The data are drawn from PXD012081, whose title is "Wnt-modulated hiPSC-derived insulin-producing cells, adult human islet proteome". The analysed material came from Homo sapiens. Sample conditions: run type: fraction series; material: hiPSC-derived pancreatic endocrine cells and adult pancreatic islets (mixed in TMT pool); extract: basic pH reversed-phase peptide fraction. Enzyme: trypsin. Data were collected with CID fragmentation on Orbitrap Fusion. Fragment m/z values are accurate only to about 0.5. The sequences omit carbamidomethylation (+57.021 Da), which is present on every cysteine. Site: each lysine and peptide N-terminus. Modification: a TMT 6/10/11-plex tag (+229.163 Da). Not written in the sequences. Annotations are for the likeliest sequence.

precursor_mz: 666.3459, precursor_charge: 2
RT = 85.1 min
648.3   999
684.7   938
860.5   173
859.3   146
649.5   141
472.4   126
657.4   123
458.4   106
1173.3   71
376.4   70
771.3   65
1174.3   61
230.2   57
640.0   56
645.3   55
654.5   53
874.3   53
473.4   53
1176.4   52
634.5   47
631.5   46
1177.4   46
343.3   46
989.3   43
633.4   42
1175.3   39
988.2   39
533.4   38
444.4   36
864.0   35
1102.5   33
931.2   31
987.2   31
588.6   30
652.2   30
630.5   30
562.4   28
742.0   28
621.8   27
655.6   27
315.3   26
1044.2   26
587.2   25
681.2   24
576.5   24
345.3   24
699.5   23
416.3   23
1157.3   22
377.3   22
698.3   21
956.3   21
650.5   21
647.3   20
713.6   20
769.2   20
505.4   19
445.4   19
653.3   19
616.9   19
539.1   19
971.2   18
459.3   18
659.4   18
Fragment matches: y4 (458.4) | y6 +PE (684.7) | b1 +D (345.3) | b3 +GM (533.4) | b4 +D (648.3) | b6 +PE (874.3) | prec-H2O^2 (657.4) | y4 iso1 (459.3) | b4 iso1 (649.5)
Best hit: DGMDPEGLLR
Confidence: 0.99
Not ruled out: none
Modifications: only the fixed ones | Molecular formula: C53[13C]4H95N14[15N]O19S | Calculated monoisotopic mass: 1330.6754 Da | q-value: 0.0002 | Source protein: Regucalcin (RGN, Q15493) | Observed mass: 1330.677 Da | Order not shown by the fragments: G2-M3, P5-E6, G7-R10